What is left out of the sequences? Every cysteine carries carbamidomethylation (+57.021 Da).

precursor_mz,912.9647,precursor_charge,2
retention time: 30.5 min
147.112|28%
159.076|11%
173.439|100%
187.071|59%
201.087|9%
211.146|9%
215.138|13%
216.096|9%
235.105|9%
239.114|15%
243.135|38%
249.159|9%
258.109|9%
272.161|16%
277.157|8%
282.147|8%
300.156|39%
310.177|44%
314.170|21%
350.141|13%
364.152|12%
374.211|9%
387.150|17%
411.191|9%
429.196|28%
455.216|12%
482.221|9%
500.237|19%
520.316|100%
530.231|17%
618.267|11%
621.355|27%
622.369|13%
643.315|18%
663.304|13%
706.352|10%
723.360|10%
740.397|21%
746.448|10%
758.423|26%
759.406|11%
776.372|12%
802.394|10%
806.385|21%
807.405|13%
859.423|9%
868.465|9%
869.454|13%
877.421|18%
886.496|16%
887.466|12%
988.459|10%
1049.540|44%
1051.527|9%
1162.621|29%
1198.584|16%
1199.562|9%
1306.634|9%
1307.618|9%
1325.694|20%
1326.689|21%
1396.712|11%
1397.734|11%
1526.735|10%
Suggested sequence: GEIEAYLYQHTPLYK
Probability: 99%
Calculated monoisotopic mass: 1823.9094 Da
Precursor error: +3.0 ppm
Cleavages seen: 11 of 14
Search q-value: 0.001
Taxon: Fusobacterium nucleatum
Cleavage: one end was not made by the enzyme
Fragment annotation:
147.112|28% = y1
159.076|11% = a2
173.439|100% = unassigned
187.071|59% = b2
201.087|9% = int. EA
211.146|9% = int. PL
215.138|13% = int. EI-CO
216.096|9% = unassigned
235.105|9% = unassigned
239.114|15% = int. HT
243.135|38% = int. EI
249.159|9% = unassigned
258.109|9% = unassigned
272.161|16% = a3
277.157|8% = unassigned
282.147|8% = b3-H2O
300.156|39% = b3
310.177|44% = y2
314.170|21% = int. IEA
350.141|13% = unassigned
364.152|12% = int. EAY
374.211|9% = unassigned
387.150|17% = unassigned
411.191|9% = b4-H2O
429.196|28% = b4
455.216|12% = unassigned
482.221|9% = b5-H2O
500.237|19% = b5
520.316|100% = y4
530.231|17% = int. YQHT
618.267|11% = unassigned
621.355|27% = y5
622.369|13% = unassigned
643.315|18% = unassigned
663.304|13% = b6
706.352|10% = unassigned
723.360|10% = unassigned
740.397|21% = y6-H2O
746.448|10% = unassigned
758.423|26% = y6
759.406|11% = unassigned
776.372|12% = b7
802.394|10% = unassigned
806.385|21% = unassigned
807.405|13% = unassigned
859.423|9% = unassigned
868.465|9% = y7-H2O
869.454|13% = y7-NH3
877.421|18% = unassigned
886.496|16% = unassigned
887.466|12% = unassigned
988.459|10% = unassigned
1049.540|44% = y8
1051.527|9% = unassigned
1162.621|29% = y9
1198.584|16% = unassigned
1199.562|9% = unassigned
1306.634|9% = unassigned
1307.618|9% = unassigned
1325.694|20% = y10
1326.689|21% = y10 isotope
1396.712|11% = y11
1397.734|11% = unassigned
1526.735|10% = unassigned

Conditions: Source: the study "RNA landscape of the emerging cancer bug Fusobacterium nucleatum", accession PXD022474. Source organism: Fusobacterium nucleatum subsp. nucleatum ATCC 23726. Cleaved with trypsin. Instrument and fragmentation method: Orbitrap Fusion, HCD.